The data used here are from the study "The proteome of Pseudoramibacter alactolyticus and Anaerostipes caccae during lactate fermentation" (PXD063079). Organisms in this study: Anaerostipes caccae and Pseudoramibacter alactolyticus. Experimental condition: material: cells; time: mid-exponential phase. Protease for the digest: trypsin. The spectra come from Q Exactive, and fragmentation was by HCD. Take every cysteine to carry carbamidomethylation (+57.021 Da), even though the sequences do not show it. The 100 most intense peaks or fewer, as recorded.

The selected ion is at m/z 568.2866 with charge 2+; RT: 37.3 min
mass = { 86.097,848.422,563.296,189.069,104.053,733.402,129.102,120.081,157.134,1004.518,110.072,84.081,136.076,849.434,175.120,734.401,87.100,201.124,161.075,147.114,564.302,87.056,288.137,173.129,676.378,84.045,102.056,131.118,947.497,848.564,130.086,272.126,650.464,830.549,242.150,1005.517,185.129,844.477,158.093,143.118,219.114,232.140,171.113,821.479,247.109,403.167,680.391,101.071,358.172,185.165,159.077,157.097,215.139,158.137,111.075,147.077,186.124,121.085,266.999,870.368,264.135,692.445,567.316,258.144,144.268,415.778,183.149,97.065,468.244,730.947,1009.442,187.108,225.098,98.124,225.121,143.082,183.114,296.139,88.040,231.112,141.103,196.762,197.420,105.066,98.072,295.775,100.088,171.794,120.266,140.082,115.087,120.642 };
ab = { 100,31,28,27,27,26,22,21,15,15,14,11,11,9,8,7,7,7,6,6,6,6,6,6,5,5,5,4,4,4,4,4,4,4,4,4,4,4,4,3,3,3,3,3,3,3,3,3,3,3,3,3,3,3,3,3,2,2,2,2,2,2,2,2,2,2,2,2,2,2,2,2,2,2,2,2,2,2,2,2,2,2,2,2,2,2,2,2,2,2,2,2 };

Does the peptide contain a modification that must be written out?
No, none.

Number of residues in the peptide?
It has 11 residues.

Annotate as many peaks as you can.
Imm-L/I: 86.097
y8: 848.422
y5: 563.296
b2: 189.069
Imm-M: 104.053
y7: 733.402
internal-GV-CO: 129.102
y10: 1004.518
y1: 175.120
y7 isotope: 734.401
Imm-L/I isotope: 87.100
internal-IS: 201.124
a2: 161.075
y5 isotope: 564.302
b3: 288.137
internal-IS-CO: 173.129
y6: 676.378
y9: 947.497
internal-GVD: 272.126
y10 isotope: 1005.517
y1-NH3: 158.093
internal-GI-CO: 143.118
y2: 232.140
internal-GI: 171.113
b4: 403.167
internal-GV: 157.097
internal-GIS: 258.144
internal-IS-H2O: 183.114
Imm-D: 88.040

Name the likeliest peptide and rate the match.
MGVDGISMLGR
Confidence in the match: 0.99
Lower-ranked matches: none in contention

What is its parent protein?
DNA gyrase subunit A (gyrA, B0MGR7, Anaerostipes caccae), residues 779 to 789.

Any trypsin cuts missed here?
It has none.